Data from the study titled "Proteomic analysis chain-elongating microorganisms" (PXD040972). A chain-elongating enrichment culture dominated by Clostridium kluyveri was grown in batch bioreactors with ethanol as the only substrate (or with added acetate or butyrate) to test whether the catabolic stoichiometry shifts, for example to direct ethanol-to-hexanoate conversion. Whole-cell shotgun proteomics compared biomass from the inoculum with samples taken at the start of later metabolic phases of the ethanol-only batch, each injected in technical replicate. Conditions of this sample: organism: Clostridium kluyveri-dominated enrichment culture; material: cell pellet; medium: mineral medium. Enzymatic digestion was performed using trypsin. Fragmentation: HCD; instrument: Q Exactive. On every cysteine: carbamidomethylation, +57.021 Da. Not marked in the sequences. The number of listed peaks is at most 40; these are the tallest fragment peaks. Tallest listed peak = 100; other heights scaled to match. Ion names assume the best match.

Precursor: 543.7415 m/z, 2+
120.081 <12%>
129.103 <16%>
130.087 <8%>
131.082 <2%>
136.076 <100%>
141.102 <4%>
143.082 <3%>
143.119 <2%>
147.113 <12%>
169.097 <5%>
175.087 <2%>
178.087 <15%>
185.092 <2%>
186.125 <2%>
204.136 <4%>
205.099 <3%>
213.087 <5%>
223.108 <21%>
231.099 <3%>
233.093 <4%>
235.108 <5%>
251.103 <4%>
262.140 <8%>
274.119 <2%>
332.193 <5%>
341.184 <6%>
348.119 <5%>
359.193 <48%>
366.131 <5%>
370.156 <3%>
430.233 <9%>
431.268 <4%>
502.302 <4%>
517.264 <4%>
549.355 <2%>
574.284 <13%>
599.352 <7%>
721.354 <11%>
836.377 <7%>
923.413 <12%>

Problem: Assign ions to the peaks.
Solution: imm. F (120.08) | y1-H2O (129.10) | y1-NH3 (130.09) | imm. Y (136.08) | AP-CO internal (141.10) | y1 (147.11) | AP internal (169.10) | PD-CO internal (185.09) | FG internal (205.10) | PD internal (213.09) | a2 (223.11) | b2-H2O (233.09) | b2 (251.10) | y2 (262.14) | y3-H2O (341.18) | b3-H2O (348.12) | y3 (359.19) | b3 (366.13) | y4 (430.23) | y5 (517.26) | y6 (574.28) | y7 (721.35) | y8 (836.38) | y9 (923.41)

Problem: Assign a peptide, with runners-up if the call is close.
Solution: YSDFGSAPDK (99%)

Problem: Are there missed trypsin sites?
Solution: It has none.

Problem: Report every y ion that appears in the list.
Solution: y1, y2, y3, y4, y5, y6, y7, y8 and y9.

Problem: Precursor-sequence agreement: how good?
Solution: Computed m/z 543.7406, giving +1.7 ppm error.

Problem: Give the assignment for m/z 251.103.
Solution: m/z 251.103 is b2: the first 2 residues (YS), charge 1+.